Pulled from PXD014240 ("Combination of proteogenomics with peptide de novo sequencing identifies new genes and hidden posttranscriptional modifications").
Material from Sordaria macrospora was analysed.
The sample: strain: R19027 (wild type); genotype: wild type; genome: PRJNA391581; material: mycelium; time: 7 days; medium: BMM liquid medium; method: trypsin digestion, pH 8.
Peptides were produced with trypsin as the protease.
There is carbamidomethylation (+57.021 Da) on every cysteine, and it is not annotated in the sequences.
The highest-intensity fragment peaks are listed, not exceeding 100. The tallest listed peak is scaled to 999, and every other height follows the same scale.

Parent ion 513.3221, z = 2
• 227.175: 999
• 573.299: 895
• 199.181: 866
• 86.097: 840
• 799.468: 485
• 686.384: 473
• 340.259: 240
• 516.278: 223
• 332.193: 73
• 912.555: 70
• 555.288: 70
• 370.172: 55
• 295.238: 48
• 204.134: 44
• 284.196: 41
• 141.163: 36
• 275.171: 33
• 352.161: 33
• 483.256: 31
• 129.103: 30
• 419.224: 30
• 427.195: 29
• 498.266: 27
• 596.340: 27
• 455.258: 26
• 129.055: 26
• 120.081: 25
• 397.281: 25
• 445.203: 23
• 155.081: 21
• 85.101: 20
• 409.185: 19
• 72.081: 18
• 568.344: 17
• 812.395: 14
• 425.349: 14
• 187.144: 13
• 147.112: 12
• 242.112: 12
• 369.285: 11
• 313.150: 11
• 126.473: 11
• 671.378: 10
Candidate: ILLIGPSGAGK
Conf.: 99%
Formula: C47H84N12O13; Intensity explained: 93%; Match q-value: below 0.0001; Neutral mass: 1024.630 Da; Order taken from the database: none
Annotated peaks: 86.097 = imm(L/I), 129.103 = y1-18, 147.112 = y1, 155.081 = internal GP, 199.181 = a2, 204.134 = y2, 227.175 = b2, 242.112 = internal GPS, 275.171 = y3, 284.196 = internal LIG, 313.150 = internal PSGA, 332.193 = y4, 340.259 = b3, 370.172 = internal PSGAG, 397.281 = internal LLIG, 419.224 = y5, 498.266 = y6-18, 516.278 = y6, 555.288 = y7-18, 573.299 = y7, 686.384 = y8, 799.468 = y9, 912.555 = y10